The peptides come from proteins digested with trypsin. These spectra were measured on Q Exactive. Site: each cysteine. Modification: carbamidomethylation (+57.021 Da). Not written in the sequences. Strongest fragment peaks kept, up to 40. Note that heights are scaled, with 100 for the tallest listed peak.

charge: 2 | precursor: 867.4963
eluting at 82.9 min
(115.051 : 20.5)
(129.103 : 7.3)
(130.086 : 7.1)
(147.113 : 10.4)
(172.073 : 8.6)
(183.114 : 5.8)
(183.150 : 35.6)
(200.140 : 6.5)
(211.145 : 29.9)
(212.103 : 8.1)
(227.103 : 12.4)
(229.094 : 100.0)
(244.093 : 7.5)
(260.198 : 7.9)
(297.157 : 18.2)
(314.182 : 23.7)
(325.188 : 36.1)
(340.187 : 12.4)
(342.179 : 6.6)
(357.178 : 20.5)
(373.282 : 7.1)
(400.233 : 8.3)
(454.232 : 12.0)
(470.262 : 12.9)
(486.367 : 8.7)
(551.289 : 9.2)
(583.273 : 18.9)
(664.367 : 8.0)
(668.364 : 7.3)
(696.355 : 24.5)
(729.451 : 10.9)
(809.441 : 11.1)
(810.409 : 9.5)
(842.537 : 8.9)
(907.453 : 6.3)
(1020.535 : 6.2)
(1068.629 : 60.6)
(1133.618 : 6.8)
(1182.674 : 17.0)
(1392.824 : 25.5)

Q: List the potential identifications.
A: GGNLPLNPEINELLIK
Posterior probability: 99%
Other contenders: none found

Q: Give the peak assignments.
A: 147.113 = y1; 260.198 = y2; 373.282 = y3; 486.367 = y4; 729.451 = y6; 842.537 = y7; 1068.629 = y9; 1182.674 = y10; 1392.824 = y12; 115.051 = b2; 229.094 = b3; 342.179 = b4; 129.103 = y1-H2O; 130.086 = y1-NH3; 314.182 = a4; 172.073 = int. GN; 183.150 = int. LP-CO; 211.145 = int. LP; 212.103 = int. NP; 227.103 = int. PE; 244.093 = int. NE; 325.188 = int. NLP; 340.187 = int. PEI; 357.178 = int. EIN; 454.232 = int. LNPE; 470.262 = int. INEL; 583.273 = int. PEINE; 664.367 = int. PLNPEI; 696.355 = int. PEINEL

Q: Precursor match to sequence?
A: Calculation gives m/z 867.4934, hence an error of +3.3 ppm.

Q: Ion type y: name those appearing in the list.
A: y1, y2, y3, y4, y6, y7, y9, y10 and y12.

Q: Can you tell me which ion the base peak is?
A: The identity of the m/z 229.094 peak is b3: the first 3 residues (GGN), charge 1+.